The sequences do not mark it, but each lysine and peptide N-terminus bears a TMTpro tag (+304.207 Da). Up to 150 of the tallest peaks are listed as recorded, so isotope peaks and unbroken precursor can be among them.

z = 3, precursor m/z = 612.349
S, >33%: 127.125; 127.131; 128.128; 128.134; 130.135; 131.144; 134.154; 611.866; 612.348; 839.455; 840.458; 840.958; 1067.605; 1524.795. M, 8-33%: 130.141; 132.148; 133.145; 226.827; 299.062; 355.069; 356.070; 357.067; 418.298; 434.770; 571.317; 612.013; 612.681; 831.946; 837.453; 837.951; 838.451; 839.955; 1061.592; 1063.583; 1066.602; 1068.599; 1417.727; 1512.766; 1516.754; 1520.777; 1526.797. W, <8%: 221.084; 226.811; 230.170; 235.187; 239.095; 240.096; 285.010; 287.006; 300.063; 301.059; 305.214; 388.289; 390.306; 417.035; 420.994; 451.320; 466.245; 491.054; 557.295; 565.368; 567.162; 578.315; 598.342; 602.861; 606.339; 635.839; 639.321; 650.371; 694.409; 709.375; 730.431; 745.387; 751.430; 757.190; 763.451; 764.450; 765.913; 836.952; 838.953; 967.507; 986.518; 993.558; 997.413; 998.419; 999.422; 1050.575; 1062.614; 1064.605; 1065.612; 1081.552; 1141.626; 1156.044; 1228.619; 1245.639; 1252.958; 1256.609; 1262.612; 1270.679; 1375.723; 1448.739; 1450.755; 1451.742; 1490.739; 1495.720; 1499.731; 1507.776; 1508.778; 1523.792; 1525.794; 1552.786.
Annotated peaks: {"127.125": "reporter", "127.131": "reporter", "128.128": "reporter", "128.134": "reporter", "130.135": "reporter", "130.141": "reporter", "131.144": "reporter", "132.148": "reporter", "133.145": "reporter", "134.154": "reporter", "305.214": "cleaved tag", "390.306": "a1+", "418.298": "b1+", "434.770": "y4++", "565.368": "b2+", "571.317": "y7++", "606.339": "prec-H2O+++", "612.348": "prec+++", "612.681": "prec+++ isotope", "635.839": "y8++", "694.409": "b3+", "709.375": "y9++", "751.430": "b4+", "967.507": "b6+", "1066.602": "y6-H2O+", "1081.552": "b7+", "1141.626": "y7+", "1228.619": "b8+", "1270.679": "y8+", "1417.727": "y9+"}
Assignment: LFEGSENFKR - 99%
PTMs: only the fixed ones | Molecular formula: C71[13C]14H133N17[15N]4O23 | Calculated mass: 1834.0234 Da | Bonds covered: 7 of 9 | Order not fixed by the main ion series: S5-E6, K9-R10

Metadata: The proteins were cleaved with trypsin. Data were collected on Orbitrap Fusion Lumos.